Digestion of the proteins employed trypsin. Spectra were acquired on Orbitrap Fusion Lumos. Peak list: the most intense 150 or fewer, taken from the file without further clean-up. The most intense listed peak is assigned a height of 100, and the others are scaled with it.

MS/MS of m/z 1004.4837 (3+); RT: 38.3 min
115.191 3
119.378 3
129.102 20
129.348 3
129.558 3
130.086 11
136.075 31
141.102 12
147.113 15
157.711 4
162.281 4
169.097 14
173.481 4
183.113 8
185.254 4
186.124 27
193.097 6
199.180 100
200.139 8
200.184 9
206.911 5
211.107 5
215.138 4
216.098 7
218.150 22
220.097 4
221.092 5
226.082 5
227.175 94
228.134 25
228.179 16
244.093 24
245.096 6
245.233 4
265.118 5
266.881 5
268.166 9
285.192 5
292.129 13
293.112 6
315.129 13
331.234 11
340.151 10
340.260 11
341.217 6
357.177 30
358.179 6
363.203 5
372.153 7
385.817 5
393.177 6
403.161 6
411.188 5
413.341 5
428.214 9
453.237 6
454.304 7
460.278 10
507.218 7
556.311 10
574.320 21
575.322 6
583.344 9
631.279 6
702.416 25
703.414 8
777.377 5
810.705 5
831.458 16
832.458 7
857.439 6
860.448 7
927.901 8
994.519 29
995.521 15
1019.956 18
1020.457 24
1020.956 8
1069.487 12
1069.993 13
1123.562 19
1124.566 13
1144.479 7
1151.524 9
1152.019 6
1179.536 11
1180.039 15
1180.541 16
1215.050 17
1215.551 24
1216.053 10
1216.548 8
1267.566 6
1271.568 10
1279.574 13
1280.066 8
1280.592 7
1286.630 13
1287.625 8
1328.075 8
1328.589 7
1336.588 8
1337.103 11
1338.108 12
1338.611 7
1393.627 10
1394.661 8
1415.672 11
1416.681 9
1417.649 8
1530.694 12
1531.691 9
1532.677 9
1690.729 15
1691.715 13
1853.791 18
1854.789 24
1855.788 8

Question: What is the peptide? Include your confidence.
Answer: LLLNEAGYVK(cam)YC(cam)DEYEYEKNEIAK - strong, 90%

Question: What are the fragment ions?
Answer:
129.102  y1-H2O
130.086  y1-NH3
136.075  imm(Y)
147.113  y1
193.097  internal GY-CO
199.180  a2
200.139  y2-H2O
200.184  a2 iso1
216.098  internal NE-CO
218.150  y2
221.092  internal GY
226.082  internal NE-H2O
227.175  b2
228.134  internal LN
228.179  b2 iso1
244.093  internal NE
245.096  internal NE iso1
265.118  internal EY-CO
285.192  internal VK(cam)
292.129  internal AGY
293.112  internal EY
315.129  internal NEA
331.234  y3
340.260  b3
341.217  internal LLN
357.177  internal LNE
358.179  internal LNE iso1
372.153  internal NEAG
428.214  internal LNEA
454.304  b4
460.278  y4
556.311  y5-H2O
574.320  y5
575.322  y5 iso1
583.344  b5
702.416  y6
703.414  y6 iso1
831.458  y7
832.458  y7 iso1
857.439  b8-NH3
994.519  y8
995.521  y8 iso1
1019.956  y15++
1020.457  y15++ iso1
1020.956  y15++ iso2
1069.487  y16++
1069.993  y16++ iso1
1123.562  y9
1124.566  y9 iso1
1179.536  y18++
1180.039  y18++ iso1
1180.541  y18++ iso2
1215.050  y19++
1215.551  y19++ iso1
1216.053  y19++ iso2
1216.548  y19++ iso3
1279.574  y20++
1280.066  y20++ iso1
1286.630  y10
1287.625  y10 iso1
1328.075  y21-NH3++
1328.589  y21-NH3++ iso1
1336.588  y21++
1415.672  y11
1416.681  y11 iso1
1530.694  y12
1531.691  y12 iso1
1690.729  y13
1853.791  y14
1854.789  y14 iso1
1855.788  y14 iso2

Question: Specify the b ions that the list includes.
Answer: b2, b3, b4 and b5.

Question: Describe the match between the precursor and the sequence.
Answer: The deviation from the calculated m/z of 1004.4829 is +0.8 ppm.

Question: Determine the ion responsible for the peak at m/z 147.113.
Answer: The signal at m/z 147.113 corresponds to y1, namely the last residue (K), charge 1+.

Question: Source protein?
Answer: Uncharacterized protein (CTM46_08640, A0A2D3LLM4), residues 110 to 133; number of other genes with the same peptide: 9.